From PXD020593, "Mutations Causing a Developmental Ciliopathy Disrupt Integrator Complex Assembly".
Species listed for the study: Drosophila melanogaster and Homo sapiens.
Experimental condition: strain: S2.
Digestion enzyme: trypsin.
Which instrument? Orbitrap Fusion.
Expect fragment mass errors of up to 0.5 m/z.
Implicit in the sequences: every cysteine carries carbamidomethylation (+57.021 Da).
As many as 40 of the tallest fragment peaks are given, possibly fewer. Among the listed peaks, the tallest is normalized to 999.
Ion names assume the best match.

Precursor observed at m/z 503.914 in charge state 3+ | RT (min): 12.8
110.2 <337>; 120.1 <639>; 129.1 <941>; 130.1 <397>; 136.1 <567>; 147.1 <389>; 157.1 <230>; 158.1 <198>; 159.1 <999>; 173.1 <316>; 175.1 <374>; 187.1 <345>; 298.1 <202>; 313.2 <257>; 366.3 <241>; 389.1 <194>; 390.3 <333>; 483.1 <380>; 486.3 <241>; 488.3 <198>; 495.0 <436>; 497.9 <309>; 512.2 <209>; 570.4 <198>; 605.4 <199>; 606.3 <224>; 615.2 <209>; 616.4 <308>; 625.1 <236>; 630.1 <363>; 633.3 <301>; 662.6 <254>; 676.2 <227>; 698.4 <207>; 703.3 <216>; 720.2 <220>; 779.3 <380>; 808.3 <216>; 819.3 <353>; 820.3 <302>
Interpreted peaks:
ion	m/z
F immonium	120.1
y1	147.1
b2	298.1
y5++	313.2
b6++	366.3
y3	389.1
y7++	390.3
b4	483.1
y4	488.3
parent-H2O+++	497.9
b9++	512.2
y5	625.1
b5	630.1
y7	779.3
Peptide candidates:
#1 HCQGFTPGHVLEK - 0.99
Mods: only the fixed ones
Chemical formula: C66H100N20O19S
Calculated monoisotopic mass: 1508.7194 Da
Bond coverage: 8 of 12
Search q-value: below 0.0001
Source protein: PCI domain-containing protein 2 homolog (PCID2, Q9VTL1)
Residues: 126-138
Organism: Drosophila melanogaster
Residues whose order the peaks leave open: H1-C2, Q3-G4, P7-G8, L11-E12